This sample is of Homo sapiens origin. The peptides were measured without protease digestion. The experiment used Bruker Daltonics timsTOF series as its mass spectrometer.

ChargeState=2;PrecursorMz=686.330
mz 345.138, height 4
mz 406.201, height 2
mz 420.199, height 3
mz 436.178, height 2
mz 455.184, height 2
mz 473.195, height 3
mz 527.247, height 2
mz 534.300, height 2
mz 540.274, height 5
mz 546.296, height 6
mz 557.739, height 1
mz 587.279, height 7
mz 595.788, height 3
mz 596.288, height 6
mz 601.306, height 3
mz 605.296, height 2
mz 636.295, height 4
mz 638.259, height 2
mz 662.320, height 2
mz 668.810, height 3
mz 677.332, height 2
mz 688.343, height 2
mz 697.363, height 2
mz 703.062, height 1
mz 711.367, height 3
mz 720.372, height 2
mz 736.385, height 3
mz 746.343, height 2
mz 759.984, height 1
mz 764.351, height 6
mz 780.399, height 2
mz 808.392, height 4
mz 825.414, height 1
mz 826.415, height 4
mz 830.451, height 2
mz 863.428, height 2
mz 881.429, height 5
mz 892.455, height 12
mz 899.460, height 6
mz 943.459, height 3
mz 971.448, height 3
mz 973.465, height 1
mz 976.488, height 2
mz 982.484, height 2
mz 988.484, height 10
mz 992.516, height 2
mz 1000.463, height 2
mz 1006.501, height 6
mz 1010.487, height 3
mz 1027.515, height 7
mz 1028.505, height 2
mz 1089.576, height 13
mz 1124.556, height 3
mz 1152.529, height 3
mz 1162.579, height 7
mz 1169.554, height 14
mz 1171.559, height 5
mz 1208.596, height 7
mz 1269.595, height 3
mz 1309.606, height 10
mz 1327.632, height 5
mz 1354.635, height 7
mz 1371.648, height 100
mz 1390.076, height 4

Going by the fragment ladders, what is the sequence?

A neutral mass of 1370.645 Da follows from the precursor at m/z 686.330 with charge 2+.

y series (read from the C-terminus; start 19.018, water plus a proton):
y2 345.138: +326.120 = a mass that would fit Y + Y
y3 473.195: +128.057 = Q
y5 764.351: +291.156 = maybe K + Y; order not shown
y6 892.455: +128.104 = K
y7 1006.501: +114.046 = N
y8 1169.554: +163.053 = Y
Delta mass, final y ion to intact peptide (MH+): 202.10 = a mass that would fit T + T

Start at 1.007 (a proton) and follow the b series from the N-terminus:
b? 736.385: +735.378 = a stretch of undetermined residues
b? 899.460: +163.075 = Y
b? 1027.515: +128.055 = Q
Subtract the last b ion from the whole peptide (MH+, less water): 326.13 = a mass that would fit Y + Y

Joining the ladders at b 736.385 and y 764.351: 128.08 = K

Combined: [gap 202.10]YNKKYQ[gap 326.120]. These steps give only the mass of each gap.

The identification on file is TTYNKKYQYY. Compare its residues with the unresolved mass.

TT accounts for the 202.10 gap (calc. 202.095).
YY accounts for the 326.120 gap (calc. 326.127).
Its calculated mass is 1370.651 Da, and the precursor gives 1370.645.

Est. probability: 0.99
Interpreted peaks:
345.138 y2
406.201 int(YNK)
455.184 y3-H2O
473.195 y3
534.300 int(YNKK)
587.279 b9-NH3++
595.788 b9++
677.332 p-H2O++
736.385 b6
764.351 y5
881.429 b7-H2O
892.455 y6
899.460 b7
1006.501 y7
1010.487 b8-NH3
1027.515 b8
1028.505 b8 M+1
1152.529 y8-NH3
1169.554 y8
1371.648 p